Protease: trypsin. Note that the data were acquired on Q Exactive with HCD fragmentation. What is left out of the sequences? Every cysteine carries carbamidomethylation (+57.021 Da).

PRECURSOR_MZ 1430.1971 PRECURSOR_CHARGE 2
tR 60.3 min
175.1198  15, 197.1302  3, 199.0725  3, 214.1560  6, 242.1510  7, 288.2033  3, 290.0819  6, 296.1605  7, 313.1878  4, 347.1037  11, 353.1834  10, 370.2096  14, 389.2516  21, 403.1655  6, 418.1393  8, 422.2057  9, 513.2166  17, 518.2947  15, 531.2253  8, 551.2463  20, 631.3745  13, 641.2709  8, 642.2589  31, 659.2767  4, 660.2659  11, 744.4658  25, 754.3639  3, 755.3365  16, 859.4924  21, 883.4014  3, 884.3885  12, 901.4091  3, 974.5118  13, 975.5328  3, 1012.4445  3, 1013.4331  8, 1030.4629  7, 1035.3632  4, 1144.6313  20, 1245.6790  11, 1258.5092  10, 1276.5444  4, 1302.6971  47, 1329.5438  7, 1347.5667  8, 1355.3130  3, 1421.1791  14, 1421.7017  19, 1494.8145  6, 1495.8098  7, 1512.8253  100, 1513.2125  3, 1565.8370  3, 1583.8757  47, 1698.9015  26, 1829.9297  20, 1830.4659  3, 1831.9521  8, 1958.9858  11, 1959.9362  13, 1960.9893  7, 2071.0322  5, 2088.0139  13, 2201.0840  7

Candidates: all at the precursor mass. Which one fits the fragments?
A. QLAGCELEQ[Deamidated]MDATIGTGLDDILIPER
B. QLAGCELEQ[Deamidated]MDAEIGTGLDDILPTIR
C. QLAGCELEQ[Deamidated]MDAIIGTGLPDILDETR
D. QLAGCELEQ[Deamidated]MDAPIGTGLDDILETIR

Option D. The matched b and y ions number 15 for A, 17 for B, 15 for C and 25 for D.

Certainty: 99%
Ion assignments: y1 = 175.1198, a2 = 214.1560, b2 = 242.1510, y2 = 288.2033, int(CE) = 290.0819, b3-NH3 = 296.1605, b3 = 313.1878, int(GCE) = 347.1037, b4-NH3 = 353.1834, b4 = 370.2096, y3 = 389.2516, int(CEL) = 403.1655, int(AGCE) = 418.1393, b5-NH3 = 513.2166, y4 = 518.2947, y5 = 631.3745, b6-H2O = 641.2709, b6-NH3 = 642.2589, b6 = 659.2767, y6 = 744.4658, b7-H2O = 754.3639, b7-NH3 = 755.3365, y7 = 859.4924, b8-H2O = 883.4014, b8-NH3 = 884.3885, b8 = 901.4091, y8 = 974.5118, b9-H2O = 1012.4445, b9-NH3 = 1013.4331, b9 = 1030.4629, y10 = 1144.6313, y11 = 1245.6790, b11-H2O = 1258.5092, y12 = 1302.6971, b12-H2O = 1329.5438, b12 = 1347.5667, prec-H2O++ = 1421.1791, prec-NH3++ = 1421.7017, y14-H2O = 1494.8145, y14-NH3 = 1495.8098, y14 = 1512.8253, y15-H2O = 1565.8370, y15 = 1583.8757, y16 = 1698.9015, y17 = 1829.9297, y18 = 1958.9858, y19 = 2088.0139, y20 = 2201.0840